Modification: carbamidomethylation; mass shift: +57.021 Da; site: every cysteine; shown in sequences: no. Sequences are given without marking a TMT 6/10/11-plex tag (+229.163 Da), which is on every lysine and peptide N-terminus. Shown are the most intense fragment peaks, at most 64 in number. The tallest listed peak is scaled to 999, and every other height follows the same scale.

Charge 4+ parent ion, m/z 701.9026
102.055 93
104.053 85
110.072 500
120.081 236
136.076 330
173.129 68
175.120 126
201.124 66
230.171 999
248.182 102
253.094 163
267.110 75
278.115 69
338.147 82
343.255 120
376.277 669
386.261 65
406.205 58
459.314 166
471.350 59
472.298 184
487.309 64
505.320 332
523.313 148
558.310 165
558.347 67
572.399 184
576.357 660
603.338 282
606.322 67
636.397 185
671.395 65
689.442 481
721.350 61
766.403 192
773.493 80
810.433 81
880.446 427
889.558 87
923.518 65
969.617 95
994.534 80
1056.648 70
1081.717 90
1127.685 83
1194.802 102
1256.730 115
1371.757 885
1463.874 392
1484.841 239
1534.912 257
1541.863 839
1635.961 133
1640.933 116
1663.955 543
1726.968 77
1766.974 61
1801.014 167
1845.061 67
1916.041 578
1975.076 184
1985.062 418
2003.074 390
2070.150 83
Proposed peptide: LEMYNILKAEHDSILAEK
Certainty: 0.99
Modified residues: only the fixed ones | Chemical formula: C118[13C]12H213N26[15N]3O36S | Protein's organism: Homo sapiens | Neutral mass: 2803.581 Da
Peaks accounted for:
- 376.277: y1
- 505.320: y2
- 576.357: y3
- 689.442: y4
- 889.558: y6
- 343.255: b1
- 472.298: b2
- 603.338: b3
- 766.403: b4
- 880.446: b5
- 1463.874: b8
- 1534.912: b9
- 1663.955: b10
- 1801.014: b11
- 1916.041: b12
- 2003.074: b13
- 487.309: y2-H2O
- 558.347: y3-H2O
- 1985.062: b13-H2O
- 1635.961: a10
- 1975.076: a13
- 173.129: internal SI-CO
- 201.124: internal SI
- 253.094: internal HD
- 267.110: internal EH
- 278.115: internal YN
- 338.147: internal AEH
- 471.350: internal LK
- 102.055: imm. E
- 104.053: imm. M
- 110.072: imm. H
- 136.076: imm. Y
- 230.171: cleaved tag

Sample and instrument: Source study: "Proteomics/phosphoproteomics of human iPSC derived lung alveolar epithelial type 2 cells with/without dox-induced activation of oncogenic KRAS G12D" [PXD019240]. Sample: Homo sapiens. Sample conditions: strain: iPSC line with NKX2-1 GFP and SFTPC tdTomato reporters; material: iPSC-derived alveolar epithelial type 2 cells; genotype: doxycycline-inducible KRAS G12D in AAVS1; extract: whole proteome; tmt mix: doxycycline vs vehicle. Protein digestion was performed with trypsin. These spectra were measured on Q Exactive HF-X. Charge deconvolution was applied to those fragments whose charge was readable.